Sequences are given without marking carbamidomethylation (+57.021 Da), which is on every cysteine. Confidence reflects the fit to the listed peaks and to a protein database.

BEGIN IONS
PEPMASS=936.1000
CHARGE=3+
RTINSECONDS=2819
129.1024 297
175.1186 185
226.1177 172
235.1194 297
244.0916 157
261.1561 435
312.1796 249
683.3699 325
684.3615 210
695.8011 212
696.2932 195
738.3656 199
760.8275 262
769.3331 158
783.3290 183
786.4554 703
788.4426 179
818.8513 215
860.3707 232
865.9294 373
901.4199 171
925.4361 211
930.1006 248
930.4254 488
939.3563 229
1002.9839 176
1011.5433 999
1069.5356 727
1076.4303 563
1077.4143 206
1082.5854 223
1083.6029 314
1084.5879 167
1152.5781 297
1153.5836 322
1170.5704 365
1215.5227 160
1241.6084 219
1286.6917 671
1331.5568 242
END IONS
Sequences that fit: {"NEGSYGGHHHPSAPHATPAGFYSSVNK": "good, 90%"}
Formula: C123H172N38O39
Theoretical neutral mass: 2805.2644 Da
Protein's organism: Homo sapiens
Assigned peaks:
y(2): 261.1561
y(10): 1069.5356
y(11): 1170.5704
y(12): 1241.6084
y(14)++: 738.3656
y(17)++: 865.9294
y(19)++: 1002.9839
b(2): 244.0916
b(9): 939.3563
b(10): 1076.4303
b(13): 1331.5568
b(15)++: 783.3290
b(16)++: 818.8513
y(1)-H2O: 129.1024
y(11)-H2O: 1152.5781
y(18)-H2O++: 925.4361
b(17)-H2O++: 860.3707
b(24)-NH3++: 1215.5227
parent-H2O+++: 930.1006
parent-NH3+++: 930.4254
PAG internal: 226.1177
HP internal: 235.1194
y(11)-H2O M+1: 1153.5836

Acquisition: Species: Homo sapiens. Cleavage enzyme: trypsin. Fragmentation | HCD.